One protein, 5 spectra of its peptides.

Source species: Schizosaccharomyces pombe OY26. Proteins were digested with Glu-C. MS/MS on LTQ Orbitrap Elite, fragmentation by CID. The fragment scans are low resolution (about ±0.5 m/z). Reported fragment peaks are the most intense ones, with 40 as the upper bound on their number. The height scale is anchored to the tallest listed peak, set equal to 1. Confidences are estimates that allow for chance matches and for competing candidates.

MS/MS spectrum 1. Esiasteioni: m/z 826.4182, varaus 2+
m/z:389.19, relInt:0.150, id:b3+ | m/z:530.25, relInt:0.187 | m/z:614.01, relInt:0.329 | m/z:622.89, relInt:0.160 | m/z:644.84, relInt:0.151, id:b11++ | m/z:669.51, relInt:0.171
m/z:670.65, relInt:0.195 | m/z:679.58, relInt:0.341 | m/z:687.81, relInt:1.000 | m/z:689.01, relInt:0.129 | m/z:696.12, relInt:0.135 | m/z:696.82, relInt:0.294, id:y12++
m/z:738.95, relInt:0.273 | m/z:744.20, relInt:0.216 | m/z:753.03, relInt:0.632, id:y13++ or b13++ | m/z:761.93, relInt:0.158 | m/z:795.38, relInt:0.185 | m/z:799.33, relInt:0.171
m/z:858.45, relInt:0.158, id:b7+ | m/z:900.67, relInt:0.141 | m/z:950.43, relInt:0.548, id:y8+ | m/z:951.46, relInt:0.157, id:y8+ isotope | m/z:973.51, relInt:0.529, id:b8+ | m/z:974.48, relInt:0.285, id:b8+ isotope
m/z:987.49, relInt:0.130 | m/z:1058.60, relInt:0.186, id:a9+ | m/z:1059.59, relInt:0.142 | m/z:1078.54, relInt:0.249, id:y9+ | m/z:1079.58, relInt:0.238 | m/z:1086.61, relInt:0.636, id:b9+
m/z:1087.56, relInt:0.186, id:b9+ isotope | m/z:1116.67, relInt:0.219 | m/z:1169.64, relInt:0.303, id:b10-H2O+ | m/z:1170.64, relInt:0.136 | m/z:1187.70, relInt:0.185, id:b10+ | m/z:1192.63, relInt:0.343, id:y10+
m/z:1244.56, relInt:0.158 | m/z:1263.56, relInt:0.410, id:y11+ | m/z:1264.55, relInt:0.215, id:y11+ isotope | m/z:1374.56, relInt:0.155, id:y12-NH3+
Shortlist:
* FLQANKRDITTSEE 99%

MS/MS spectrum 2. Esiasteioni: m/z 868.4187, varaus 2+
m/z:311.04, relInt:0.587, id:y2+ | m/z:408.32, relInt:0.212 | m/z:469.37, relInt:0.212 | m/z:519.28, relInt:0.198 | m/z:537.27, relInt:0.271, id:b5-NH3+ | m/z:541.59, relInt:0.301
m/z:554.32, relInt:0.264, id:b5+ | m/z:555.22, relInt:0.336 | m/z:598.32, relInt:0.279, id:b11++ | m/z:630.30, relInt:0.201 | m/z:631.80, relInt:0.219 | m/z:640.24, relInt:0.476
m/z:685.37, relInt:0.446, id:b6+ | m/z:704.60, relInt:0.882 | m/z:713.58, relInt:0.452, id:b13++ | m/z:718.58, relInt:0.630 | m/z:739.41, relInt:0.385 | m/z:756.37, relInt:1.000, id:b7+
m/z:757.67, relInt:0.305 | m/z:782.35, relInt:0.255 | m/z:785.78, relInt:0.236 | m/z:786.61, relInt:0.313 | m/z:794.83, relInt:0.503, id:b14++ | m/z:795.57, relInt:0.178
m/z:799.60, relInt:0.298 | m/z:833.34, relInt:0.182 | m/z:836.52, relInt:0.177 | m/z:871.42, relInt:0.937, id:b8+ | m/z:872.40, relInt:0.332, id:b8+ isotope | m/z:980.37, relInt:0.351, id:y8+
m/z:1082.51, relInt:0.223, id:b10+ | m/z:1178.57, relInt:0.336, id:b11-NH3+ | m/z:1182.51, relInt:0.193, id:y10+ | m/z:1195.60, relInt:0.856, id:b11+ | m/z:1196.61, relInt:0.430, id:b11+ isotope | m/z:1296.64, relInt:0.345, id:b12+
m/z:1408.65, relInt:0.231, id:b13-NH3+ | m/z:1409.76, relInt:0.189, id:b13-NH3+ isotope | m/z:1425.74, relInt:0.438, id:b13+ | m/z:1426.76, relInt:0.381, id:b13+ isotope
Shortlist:
* QIRGVMADPNLTEYE 99%

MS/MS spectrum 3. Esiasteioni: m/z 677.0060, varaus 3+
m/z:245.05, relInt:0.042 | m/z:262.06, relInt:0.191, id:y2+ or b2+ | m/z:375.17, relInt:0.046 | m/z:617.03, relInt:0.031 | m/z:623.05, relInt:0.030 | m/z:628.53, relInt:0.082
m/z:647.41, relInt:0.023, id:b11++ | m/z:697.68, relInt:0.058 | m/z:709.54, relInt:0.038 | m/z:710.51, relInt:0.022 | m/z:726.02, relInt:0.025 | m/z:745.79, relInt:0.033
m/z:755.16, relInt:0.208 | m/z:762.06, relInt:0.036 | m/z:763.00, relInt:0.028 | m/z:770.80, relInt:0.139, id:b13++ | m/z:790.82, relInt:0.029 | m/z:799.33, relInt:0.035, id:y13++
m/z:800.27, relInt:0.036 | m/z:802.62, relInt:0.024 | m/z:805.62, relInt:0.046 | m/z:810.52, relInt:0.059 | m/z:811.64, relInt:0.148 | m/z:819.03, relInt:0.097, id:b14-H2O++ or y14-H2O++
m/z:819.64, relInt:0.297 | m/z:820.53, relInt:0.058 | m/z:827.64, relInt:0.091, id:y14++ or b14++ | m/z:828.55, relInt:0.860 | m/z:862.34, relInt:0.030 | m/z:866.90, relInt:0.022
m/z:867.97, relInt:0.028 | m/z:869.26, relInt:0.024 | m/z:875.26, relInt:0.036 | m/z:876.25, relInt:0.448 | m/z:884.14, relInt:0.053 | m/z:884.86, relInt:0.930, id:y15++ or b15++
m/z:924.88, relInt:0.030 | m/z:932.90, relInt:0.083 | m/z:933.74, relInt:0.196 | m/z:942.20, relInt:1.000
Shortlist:
* FNIGYDIAKDRFVDLNE 99%

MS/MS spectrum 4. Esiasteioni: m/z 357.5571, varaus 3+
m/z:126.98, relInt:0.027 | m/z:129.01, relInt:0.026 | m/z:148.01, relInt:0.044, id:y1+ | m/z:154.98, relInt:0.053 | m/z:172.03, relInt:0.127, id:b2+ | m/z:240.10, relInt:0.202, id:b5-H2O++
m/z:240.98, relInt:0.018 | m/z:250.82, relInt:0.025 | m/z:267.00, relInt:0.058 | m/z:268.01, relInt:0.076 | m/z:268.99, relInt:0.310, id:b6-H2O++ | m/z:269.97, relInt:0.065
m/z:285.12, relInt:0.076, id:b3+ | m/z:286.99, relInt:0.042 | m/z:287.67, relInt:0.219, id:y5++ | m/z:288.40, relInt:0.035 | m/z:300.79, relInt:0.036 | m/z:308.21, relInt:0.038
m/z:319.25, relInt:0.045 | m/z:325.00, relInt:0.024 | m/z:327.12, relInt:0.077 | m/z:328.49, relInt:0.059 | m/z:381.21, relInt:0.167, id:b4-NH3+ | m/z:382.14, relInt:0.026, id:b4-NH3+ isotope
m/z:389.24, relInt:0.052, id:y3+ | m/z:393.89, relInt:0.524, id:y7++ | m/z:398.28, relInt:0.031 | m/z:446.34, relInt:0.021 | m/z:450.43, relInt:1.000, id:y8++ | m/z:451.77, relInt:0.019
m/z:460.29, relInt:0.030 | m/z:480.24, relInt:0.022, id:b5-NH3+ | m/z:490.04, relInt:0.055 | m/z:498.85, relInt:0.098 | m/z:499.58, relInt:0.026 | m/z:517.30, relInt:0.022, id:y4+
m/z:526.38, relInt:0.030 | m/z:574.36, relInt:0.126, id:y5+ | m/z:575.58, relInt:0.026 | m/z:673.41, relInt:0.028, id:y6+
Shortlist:
* GNLIVGKLKE 99%

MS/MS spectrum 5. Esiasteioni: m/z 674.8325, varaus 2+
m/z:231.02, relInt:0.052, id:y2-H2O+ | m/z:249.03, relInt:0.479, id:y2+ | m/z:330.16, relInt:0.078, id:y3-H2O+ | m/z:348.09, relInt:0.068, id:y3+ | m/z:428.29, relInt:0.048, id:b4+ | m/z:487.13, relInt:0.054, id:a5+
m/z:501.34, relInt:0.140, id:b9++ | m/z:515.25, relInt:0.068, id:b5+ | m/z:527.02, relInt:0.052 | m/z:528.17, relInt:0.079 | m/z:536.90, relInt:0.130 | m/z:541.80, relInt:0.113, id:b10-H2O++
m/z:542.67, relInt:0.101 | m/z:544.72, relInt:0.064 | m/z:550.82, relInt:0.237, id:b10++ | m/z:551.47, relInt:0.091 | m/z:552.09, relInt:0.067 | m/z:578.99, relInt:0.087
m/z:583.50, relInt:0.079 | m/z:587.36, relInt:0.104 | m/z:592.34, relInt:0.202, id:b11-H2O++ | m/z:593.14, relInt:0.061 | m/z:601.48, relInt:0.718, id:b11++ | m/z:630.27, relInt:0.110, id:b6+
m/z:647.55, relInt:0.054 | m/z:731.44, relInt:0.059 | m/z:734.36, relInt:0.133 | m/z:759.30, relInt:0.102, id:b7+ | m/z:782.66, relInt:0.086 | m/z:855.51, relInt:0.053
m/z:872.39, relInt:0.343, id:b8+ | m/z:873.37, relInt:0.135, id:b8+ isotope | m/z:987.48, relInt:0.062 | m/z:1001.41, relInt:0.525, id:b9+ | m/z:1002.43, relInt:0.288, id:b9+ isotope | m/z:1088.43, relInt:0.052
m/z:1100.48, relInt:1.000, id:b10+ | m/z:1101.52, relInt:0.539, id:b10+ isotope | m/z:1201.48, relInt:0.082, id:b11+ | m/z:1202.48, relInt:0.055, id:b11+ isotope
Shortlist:
* GRTISDELEVTE 99%

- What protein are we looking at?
  Heat shock protein 60, mitochondrial (hsp60, Q09864).

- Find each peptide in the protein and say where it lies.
  FLQANKRDITTSEE (161-174), GRTISDELEVTE (211-222), QIRGVMADPNLTEYE (379-393), GNLIVGKLKE (494-503), FNIGYDIAKDRFVDLNE (509-525).

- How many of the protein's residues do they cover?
  Covered: 68 of 582 residues = 12%.